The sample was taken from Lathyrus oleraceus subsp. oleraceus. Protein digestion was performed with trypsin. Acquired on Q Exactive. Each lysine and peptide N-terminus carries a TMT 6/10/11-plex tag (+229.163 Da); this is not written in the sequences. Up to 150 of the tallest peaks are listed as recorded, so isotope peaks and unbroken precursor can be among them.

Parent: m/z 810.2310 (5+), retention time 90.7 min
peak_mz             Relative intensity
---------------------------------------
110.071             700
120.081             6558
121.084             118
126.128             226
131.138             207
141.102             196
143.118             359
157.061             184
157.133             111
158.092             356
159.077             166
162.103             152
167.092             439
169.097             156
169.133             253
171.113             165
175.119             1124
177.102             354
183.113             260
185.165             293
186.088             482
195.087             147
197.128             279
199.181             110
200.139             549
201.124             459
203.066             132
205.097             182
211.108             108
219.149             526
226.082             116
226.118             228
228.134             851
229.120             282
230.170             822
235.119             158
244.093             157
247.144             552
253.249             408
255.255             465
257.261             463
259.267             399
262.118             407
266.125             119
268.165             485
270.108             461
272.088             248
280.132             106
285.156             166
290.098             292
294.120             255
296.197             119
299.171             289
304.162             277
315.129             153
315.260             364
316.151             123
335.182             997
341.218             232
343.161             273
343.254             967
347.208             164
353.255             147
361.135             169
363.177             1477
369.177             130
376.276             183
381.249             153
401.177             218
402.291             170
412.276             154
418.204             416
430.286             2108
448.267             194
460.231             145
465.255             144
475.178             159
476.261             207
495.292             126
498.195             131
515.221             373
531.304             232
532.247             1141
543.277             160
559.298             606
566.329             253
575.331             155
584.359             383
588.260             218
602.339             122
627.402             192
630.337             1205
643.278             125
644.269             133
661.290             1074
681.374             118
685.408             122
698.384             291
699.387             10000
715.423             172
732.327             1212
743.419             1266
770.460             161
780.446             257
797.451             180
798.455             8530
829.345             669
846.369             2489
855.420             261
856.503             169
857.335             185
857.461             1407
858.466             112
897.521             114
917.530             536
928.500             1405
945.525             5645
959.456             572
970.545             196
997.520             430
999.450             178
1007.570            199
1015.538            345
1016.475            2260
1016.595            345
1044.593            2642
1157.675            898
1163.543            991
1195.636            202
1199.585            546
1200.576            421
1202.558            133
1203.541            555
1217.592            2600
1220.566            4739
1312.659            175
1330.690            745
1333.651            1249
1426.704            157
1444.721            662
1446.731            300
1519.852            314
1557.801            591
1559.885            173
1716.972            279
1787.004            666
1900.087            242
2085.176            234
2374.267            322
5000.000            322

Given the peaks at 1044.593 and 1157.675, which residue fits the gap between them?
That is a gap of 113.082, so it matches leucine or isoleucine (L/I) (residue mass 113.084).

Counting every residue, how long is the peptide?
A total of 37 residues.

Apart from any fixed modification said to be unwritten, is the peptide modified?
No, none.

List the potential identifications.
LSPGDVFVIPAGHPVAINASSDLNLIGFGINAENNER (prob. 0.99)

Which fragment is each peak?
175.119 y1
304.162 y2
418.204 y3
532.247 y4
661.290 y5
732.327 y6
846.369 y7
959.456 y8
1016.475 y9
1163.543 y10
1220.566 y11
1333.651 y12
1446.731 y13
343.254 b1
430.286 b2
584.359 b4
699.387 b5
798.455 b6
945.525 b7
1044.593 b8
1157.675 b9
1519.852 b13
1787.004 b16
1900.087 b17
1007.570 b18++
2085.176 b19
2374.267 b22
158.092 y1-NH3
401.177 y3-NH3
515.221 y4-NH3
643.278 y5-H2O
644.269 y5-NH3
829.345 y7-NH3
999.450 y9-NH3
1202.558 y11-H2O
1203.541 y11-NH3
412.276 b2-H2O
681.374 b5-H2O
780.446 b6-H2O
315.260 a1
402.291 a2
770.460 a6
917.530 a7
1016.595 a8
141.102 internal PA-CO
143.118 internal VA-CO
159.077 internal AS
167.092 internal GH-CO
169.097 internal PA
169.133 internal PV-CO
171.113 internal VA
177.102 internal GF-CO
186.088 internal NA
195.087 internal GH
197.128 internal PV
200.139 internal IN-CO
201.124 internal DL-CO
203.066 internal SD
205.097 internal GF
219.149 internal VF-CO
226.082 internal EN-H2O
226.118 internal PAG
228.134 internal IN
229.120 internal DL
235.119 internal HP
244.093 internal EN
247.144 internal VF
262.118 internal GFG
266.125 internal AGH
268.165 internal PVA
270.108 internal PGD
272.088 internal SSD-H2O
285.156 internal GIN
290.098 internal SSD
299.171 internal AIN
315.129 internal NAE
316.151 internal SDL
341.218 internal LNL
343.161 internal DLN
361.135 internal ASSD
363.177 internal PAGH
369.177 internal PGDV
381.249 internal VIPA
460.231 internal PAGHP
495.292 internal PVAIN
559.298 internal PAGHPV
566.329 internal PVAINA
110.071 H immonium
120.081 F immonium
230.170 tag ion
126.128 reporter ion
131.138 reporter ion
121.084 F immonium isotope

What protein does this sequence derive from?
Cupin type-1 domain-containing protein (KIW84_033460, A0A9D5B356, Pisum sativum), residues 351 to 387 (not unique: other genes encoding it, 6).